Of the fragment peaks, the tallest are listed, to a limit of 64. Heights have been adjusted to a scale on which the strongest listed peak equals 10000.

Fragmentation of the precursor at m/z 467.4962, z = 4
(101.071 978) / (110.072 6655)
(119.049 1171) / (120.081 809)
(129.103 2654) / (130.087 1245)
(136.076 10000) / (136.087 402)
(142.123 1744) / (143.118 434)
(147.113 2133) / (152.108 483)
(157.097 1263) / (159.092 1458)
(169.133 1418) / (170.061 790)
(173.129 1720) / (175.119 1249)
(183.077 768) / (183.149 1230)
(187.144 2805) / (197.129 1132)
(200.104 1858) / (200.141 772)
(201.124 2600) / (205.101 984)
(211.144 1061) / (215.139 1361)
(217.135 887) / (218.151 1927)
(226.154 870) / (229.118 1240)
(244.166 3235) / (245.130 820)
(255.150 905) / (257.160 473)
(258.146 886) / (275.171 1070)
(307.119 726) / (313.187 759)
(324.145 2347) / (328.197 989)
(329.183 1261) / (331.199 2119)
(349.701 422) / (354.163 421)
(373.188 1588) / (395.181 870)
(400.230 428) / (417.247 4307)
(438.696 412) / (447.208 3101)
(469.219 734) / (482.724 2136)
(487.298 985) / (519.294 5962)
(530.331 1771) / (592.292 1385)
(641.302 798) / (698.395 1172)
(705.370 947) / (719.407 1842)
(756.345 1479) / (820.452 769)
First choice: WHATPYHAPLYLAQAK [confident, 99%]
Mods: none; Molecular formula: C90H127N23O21; Theoretical neutral mass: 1865.9577 Da; Precursor mass error: -1.1 ppm; Cleavages seen: 9 of 15; Species: Neurospora crassa; Precursor neutral mass: 1865.956 Da; Termini: one end was not made by the enzyme; Order taken from the database: W1-H2, T4-Y6, P9-Y11, A13-Q14
Identified fragments: immonium Q at 101.071 | immonium H at 110.072 | y1-H2O at 129.103 | y1-NH3 at 130.087 | immonium Y at 136.076 | y1 at 147.113 | immonium W at 159.092 | internal PL-CO at 183.149 | internal AQ at 200.104 | y2-H2O at 200.141 | y2-NH3 at 201.124 | internal PL at 211.144 | y2 at 218.151 | y5-NH3++ at 257.160 | internal LAQ at 313.187 | b2 at 324.145 | y3-H2O at 328.197 | y3-NH3 at 329.183 | b3 at 395.181 | y4 at 417.247 | b7++ at 447.208 | internal PYHA at 469.219 | b8++ at 482.724 | y5 at 530.331 | b6 at 756.345

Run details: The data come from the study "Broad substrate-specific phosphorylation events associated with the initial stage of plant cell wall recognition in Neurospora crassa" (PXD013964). Material from Neurospora crassa was analysed. The sample: strain: FGSC 2489; genotype: wild type; medium: Vogel's salts, pre-grown on 2% sucrose; treatment: D-xylose; dose: 2 mM; time: 2 minute. The proteins were cleaved with trypsin. Instrument | Q Exactive.